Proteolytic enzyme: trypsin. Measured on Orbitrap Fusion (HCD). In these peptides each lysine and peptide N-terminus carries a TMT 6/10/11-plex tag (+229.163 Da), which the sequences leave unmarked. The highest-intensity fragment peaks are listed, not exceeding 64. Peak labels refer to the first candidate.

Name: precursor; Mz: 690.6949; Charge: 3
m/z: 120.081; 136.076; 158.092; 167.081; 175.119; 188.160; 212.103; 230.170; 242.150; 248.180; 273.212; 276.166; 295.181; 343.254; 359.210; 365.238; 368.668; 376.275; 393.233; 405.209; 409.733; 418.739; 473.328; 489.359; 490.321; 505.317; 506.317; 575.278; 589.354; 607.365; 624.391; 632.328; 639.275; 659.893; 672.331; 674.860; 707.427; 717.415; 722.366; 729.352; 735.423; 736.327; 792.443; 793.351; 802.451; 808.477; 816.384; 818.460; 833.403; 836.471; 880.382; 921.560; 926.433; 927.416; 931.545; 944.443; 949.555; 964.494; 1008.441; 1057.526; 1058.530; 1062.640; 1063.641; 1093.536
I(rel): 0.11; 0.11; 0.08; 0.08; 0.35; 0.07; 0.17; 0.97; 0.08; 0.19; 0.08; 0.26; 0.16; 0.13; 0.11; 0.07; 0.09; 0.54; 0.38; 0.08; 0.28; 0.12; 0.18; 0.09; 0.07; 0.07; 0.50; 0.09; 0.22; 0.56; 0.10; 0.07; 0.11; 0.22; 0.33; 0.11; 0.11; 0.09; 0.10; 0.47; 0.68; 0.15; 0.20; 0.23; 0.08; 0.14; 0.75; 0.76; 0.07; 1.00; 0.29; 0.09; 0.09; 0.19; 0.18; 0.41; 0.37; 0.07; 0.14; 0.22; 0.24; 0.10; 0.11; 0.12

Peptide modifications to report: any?
Yes. On the peptide: oxidation on M13.

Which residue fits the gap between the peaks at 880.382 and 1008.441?
For a gap of 128.059, the match is glutamine (Q), with residue mass 128.059.

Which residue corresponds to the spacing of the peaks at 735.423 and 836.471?
Observed difference: 101.048. Matching residue: threonine (T). Residue mass: 101.048.

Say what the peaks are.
{"136.076": "immonium Y", "158.092": "y1-NH3", "175.119": "y1", "230.170": "cleaved tag", "242.150": "int(LQ)", "276.166": "y2", "365.238": "a1", "368.668": "y6²⁺", "393.233": "b1", "405.209": "y3", "506.317": "b2", "575.278": "y5-CH4SO", "589.354": "b3-H2O", "607.365": "b3", "639.275": "y5", "672.331": "y6-CH4SO", "707.427": "a4", "717.415": "b4-H2O", "729.352": "y7-CH4SO", "735.423": "b4", "736.327": "y6", "793.351": "y7", "808.477": "a5", "816.384": "y8-CH4SO", "818.460": "b5-H2O", "836.471": "b5", "880.382": "y8", "921.560": "a6", "931.545": "b6-H2O", "944.443": "y9-CH4SO", "949.555": "b6", "1008.441": "y9", "1057.526": "y10-CH4SO", "1058.530": "y10-CH4SO M+1", "1062.640": "b7", "1063.641": "b7 M+1"}

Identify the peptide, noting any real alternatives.
YLTQTLLQSGPSM(ox)ETR
Conf.: confident, 99%

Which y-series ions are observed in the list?
y1, y2, y3, y5, y6, y7, y8 and y9.

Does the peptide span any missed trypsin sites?
No missed cleavages.